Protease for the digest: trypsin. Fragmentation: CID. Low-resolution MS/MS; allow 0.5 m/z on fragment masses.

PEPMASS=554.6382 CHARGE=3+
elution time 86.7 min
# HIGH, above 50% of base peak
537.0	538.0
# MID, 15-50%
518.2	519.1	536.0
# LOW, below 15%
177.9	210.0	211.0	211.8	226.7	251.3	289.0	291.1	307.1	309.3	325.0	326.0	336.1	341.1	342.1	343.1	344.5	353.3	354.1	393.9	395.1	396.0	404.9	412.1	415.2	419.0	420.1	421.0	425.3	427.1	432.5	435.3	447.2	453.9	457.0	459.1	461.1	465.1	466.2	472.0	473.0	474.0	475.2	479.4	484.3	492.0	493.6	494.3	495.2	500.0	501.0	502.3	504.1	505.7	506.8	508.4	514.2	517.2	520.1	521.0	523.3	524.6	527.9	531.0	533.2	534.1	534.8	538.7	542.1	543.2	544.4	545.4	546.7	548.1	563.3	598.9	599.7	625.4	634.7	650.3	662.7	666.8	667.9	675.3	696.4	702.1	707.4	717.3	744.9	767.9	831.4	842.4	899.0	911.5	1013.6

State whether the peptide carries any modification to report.
No, there is none to report.

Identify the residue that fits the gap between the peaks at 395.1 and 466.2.
Observed difference: 71.1. Matching residue: alanine (A). Residue mass: 71.0.

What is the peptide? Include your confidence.
LTAAWLQDLLAAGYR
Match confidence: 90%

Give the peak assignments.
537.0 y5
519.1 y5-H2O
598.9 b11++
634.7 b12++
466.2 y4
395.1 y3
543.2 b5
650.3 y6